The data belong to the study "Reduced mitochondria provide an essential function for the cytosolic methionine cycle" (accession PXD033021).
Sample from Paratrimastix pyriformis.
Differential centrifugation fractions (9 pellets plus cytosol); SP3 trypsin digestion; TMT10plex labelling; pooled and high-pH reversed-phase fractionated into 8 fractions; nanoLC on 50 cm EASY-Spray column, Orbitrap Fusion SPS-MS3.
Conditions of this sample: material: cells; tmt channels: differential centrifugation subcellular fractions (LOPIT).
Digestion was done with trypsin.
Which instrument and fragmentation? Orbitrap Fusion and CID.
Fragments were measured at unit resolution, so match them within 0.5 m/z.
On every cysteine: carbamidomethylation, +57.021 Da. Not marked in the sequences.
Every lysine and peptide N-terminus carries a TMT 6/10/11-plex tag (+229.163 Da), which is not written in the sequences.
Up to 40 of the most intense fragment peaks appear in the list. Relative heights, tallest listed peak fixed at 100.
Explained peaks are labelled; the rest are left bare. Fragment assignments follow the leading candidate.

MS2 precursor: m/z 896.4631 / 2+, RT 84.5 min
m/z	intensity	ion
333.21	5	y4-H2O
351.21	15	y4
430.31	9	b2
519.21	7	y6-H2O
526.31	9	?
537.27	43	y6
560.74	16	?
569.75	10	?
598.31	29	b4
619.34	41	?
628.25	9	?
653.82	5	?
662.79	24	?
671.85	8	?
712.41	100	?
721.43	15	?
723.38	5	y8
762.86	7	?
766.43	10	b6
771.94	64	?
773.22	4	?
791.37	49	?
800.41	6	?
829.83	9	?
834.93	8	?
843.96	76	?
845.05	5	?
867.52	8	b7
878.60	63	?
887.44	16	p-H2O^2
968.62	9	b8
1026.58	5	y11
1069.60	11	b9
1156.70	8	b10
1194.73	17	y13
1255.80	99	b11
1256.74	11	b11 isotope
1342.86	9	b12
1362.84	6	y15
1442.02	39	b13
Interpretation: AEPAPATTTSVSVTGSS (very strong, 99%)
Calculated monoisotopic mass: 1790.9101 Da; Error: +0.9 ppm; Intensity explained: 41%; Bond coverage: 10 of 16